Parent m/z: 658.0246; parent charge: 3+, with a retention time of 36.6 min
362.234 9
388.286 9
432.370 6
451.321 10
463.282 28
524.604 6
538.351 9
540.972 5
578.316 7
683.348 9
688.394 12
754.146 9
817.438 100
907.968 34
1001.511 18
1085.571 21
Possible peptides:
#1 (tmtpro)-GTPQEPRC(cam)GFSK(tmtpro) [0.99]
Molecular formula: C73[13C]14H140N20[15N]4O25S
Error: +1.3 ppm
Intensity explained: 60%
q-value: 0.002
Source protein: Glutaredoxin-3 (GLRX3, O76003)
Location: 152-163
Protein's organism: Homo sapiens
Stretches of unproven order: P3-Q4, P6-F10
Fragment annotation: 817.438 = b5; 463.282 = b2; 688.394 = b4; 451.321 = y1; 362.234 = b1; 538.351 = y2; 578.316 = y7(2+)

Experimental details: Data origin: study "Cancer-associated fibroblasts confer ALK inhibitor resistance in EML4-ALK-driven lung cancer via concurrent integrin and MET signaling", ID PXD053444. The sample comes from Homo sapiens. The sample: run type: fraction series; extract: whole proteome (no phospho-enrichment); tmt channels: vehicle (DMSO) or ALK inhibitor (AL1), monoculture or coculture with fibroblasts, 4 replicates each; fraction: 15. Proteolysis: trypsin. Spectra from Q Exactive.